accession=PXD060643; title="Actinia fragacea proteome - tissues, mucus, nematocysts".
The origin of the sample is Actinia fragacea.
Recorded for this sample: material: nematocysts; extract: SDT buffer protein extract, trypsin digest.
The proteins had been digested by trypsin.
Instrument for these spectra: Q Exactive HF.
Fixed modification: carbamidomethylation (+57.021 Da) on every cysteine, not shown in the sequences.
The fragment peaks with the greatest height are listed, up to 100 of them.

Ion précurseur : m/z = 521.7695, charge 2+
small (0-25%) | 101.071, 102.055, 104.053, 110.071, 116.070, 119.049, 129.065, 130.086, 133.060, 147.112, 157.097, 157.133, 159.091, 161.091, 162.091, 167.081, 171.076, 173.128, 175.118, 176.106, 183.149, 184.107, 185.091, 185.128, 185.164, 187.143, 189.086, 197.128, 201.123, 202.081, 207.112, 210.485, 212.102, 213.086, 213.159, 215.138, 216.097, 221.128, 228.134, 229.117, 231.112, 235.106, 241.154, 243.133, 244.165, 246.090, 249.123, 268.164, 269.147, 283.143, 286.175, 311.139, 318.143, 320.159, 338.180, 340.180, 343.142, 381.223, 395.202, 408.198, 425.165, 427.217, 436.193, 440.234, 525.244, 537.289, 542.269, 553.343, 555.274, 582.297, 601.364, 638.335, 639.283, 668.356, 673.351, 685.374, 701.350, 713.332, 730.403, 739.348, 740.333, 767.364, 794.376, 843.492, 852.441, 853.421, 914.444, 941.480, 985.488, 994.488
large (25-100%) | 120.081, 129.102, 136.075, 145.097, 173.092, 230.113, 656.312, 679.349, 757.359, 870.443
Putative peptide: TALTNFGYR, 99%
Mods: none
Formula: C47H71N13O14
Theoretical neutral mass: 1041.5243 Da
Precursor mass error: +0.1 ppm
Explained intensity: 50%
Source protein: Programmed cell death protein 6 (LOC116295867, A0A6P8HWF5)
Protein positions: 111-119
Stretches of unproven order: none
Peaks accounted for:
| m/z | ion |
|---|---|
| 120.081 | Imm-F |
| 136.075 | Imm-Y |
| 145.097 | a2 |
| 157.133 | internal AL-CO |
| 173.092 | b2 |
| 175.118 | y1 |
| 185.128 | internal AL |
| 187.143 | internal LT-CO |
| 197.128 | internal LT-H2O |
| 215.138 | internal LT |
| 216.097 | internal TN |
| 268.164 | b3-H2O |
| 286.175 | b3 |
| 338.180 | y2 |
| 395.202 | y3 |
| 525.244 | y4-NH3 |
| 542.269 | y4 |
| 639.283 | y5-NH3 |
| 656.312 | y5 |
| 739.348 | y6-H2O |
| 740.333 | y6-NH3 |
| 757.359 | y6 |
| 852.441 | y7-H2O |
| 853.421 | y7-NH3 |
| 870.443 | y7 |
| 941.480 | y8 |